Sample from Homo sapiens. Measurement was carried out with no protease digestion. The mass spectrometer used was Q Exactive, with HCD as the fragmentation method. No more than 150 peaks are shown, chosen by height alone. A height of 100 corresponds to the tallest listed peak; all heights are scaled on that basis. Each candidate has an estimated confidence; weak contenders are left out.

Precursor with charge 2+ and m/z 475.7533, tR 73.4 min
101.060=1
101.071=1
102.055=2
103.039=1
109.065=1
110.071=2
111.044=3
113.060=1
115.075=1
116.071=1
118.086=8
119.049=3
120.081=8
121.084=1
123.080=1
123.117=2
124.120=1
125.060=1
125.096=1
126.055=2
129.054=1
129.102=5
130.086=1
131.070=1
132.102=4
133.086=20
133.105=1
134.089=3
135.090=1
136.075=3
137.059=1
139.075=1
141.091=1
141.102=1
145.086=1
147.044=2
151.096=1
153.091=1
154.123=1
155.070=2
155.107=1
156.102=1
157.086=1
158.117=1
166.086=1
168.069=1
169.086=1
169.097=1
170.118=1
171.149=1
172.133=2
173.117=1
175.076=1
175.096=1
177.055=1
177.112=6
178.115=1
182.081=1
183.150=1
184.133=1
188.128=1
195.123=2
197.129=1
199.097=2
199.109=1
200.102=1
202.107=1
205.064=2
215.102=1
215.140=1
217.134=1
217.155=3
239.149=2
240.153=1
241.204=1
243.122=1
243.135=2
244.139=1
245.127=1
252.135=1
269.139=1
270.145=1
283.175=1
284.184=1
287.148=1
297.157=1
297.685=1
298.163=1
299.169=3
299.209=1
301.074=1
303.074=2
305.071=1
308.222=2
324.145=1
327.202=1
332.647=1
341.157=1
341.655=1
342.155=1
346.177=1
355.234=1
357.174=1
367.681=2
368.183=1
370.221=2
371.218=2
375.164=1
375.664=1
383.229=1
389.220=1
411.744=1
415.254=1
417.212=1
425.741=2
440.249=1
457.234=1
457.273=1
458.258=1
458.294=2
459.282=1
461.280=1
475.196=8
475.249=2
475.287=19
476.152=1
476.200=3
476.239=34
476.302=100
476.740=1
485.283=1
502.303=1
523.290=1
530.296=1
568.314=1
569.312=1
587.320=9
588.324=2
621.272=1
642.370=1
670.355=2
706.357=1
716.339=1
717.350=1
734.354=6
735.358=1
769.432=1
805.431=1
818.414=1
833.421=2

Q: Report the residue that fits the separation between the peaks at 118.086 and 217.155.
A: That is a gap of 99.069, so it matches valine (V) (residue mass 99.068).

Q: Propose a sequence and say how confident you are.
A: FPTAIGM(+15.99)VV
Match confidence: high

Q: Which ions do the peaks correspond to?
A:
- 118.086: y1
- 120.081: imm(F)
- 121.084: imm(F) isotope
- 217.134: a2
- 217.155: y2
- 245.127: b2
- 252.135: PTA-H2O internal
- 270.145: PTA internal
- 346.177: b3
- 383.229: PTAI internal
- 389.220: a4
- 417.212: b4
- 440.249: PTAIG internal
- 502.303: a5
- 530.296: b5
- 569.312: b6-H2O
- 587.320: b6
- 588.324: b6 isotope
- 670.355: b7-CH4SO
- 706.357: a7
- 716.339: b7-H2O
- 734.354: b7
- 735.358: b7 isotope
- 805.431: a8
- 833.421: b8

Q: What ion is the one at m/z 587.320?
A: m/z 587.320 is b6: the first 6 residues (FPTAIG), charge 1+.